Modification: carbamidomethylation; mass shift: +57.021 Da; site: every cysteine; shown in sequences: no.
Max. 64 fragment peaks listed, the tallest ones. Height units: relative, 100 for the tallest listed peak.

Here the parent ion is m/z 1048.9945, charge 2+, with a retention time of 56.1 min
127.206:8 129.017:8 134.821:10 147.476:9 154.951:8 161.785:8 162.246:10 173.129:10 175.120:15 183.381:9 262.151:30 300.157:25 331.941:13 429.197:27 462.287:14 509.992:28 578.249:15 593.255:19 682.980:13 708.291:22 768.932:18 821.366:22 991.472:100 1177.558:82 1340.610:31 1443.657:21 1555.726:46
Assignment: LEGEINTYWGLLDSEDSR 99%
Chemical formula: C91H137N23O34 | Monoisotopic mass: 2095.9698 Da | Bond coverage: 11 of 17 | Source protein: Keratin, type I cytoskeletal 40 (KRT40, Q6A162) | Protein positions: 382-399 | Organism: Homo sapiens | Precursor neutral mass: 2095.974 Da | Stretches of unproven order: L1-G3, N6-T7, G10-L11, S14-D16
Identified fragments: 175.120: y1 | 262.151: y2 | 300.157: b3 | 429.197: b4 | 593.255: y5 | 708.291: y6 | 821.366: y7 | 991.472: y9 | 1177.558: y10 | 1340.610: y11 | 1555.726: y13

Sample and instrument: Species of origin: Homo sapiens. Proteolytic enzyme: trypsin. Ion dissociation was performed by HCD.